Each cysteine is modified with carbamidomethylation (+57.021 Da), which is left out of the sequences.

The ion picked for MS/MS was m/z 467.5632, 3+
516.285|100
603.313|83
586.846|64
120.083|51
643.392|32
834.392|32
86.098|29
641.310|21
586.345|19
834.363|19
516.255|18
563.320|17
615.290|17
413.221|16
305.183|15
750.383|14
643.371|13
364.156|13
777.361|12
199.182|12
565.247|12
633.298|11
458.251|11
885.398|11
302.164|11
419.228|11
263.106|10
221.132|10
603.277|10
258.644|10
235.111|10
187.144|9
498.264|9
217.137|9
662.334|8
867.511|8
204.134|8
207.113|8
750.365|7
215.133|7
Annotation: Imm-L/I 86.098; Imm-F 120.083; a2 187.144; y2 204.134; SF-CO internal 207.113; SF internal 235.111; y5²⁺ 258.644; FD internal 263.106; y6²⁺ 302.164; y3 305.183; y4 419.228; y5-H2O 498.264; y5 516.285; y6 603.313; b6-H2O 633.298; y7 750.383; b8 885.398
Peptide call: LTFDSSFSPNTGK
Confidence: 99%
Runners-up: none
Mods: none
Calculated monoisotopic mass: 1399.6620 Da
Cleavages seen: 6 of 12
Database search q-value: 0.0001
Source protein: Non-selective voltage-gated ion channel VDAC1 (VDAC1, P21796)
Location: 97-109
Species: Homo sapiens
Precursor neutral mass: 1399.668 Da
Stretches of unproven order: L1-S6, G12-K13

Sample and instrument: The sample was sourced from Homo sapiens. The digesting enzyme was trypsin. What were the spectra measured on? TripleTOF 5600.